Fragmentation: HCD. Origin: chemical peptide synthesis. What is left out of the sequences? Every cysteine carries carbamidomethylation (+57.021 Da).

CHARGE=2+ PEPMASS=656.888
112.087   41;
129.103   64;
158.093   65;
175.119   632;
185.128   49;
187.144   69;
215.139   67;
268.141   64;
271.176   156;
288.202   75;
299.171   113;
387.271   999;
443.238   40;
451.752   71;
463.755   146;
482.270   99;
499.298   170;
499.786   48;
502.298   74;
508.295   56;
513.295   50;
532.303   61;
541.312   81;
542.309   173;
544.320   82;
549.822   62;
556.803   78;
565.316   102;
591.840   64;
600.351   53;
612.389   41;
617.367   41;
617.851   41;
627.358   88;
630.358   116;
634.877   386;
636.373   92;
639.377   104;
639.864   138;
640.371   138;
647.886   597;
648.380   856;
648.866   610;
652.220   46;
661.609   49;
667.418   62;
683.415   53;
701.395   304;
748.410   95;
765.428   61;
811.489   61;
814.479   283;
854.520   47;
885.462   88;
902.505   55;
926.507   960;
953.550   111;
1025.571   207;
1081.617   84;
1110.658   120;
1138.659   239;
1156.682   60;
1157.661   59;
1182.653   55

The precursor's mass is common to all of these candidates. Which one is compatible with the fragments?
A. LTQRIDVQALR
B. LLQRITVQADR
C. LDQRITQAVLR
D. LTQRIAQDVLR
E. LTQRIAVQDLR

(D)

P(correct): 99%
Explained peaks:
| m/z | ion |
|---|---|
| 112.087 | imm R-NH3 |
| 158.093 | y1-NH3 |
| 175.119 | y1 |
| 185.128 | internal-IA |
| 187.144 | a2 |
| 215.139 | b2 |
| 271.176 | y2-NH3 |
| 288.202 | y2 |
| 387.271 | y3 |
| 463.755 | b8^2 |
| 482.270 | b4-NH3 |
| 499.298 | b4 |
| 502.298 | y4 |
| 513.295 | b9^2 |
| 541.312 | y9-NH3^2 |
| 549.822 | y9^2 |
| 591.840 | y10-NH3^2 |
| 600.351 | y10^2 |
| 612.389 | b5 |
| 630.358 | y5 |
| 647.886 | parent-H2O^2 |
| 648.380 | parent-NH3^2 |
| 683.415 | b6 |
| 701.395 | y6 |
| 811.489 | b7 |
| 814.479 | y7 |
| 926.507 | b8 |
| 953.550 | y8-NH3 |
| 1025.571 | b9 |
| 1081.617 | y9-NH3 |
| 1110.658 | a10 |
| 1138.659 | b10 |
| 1182.653 | y10-NH3 |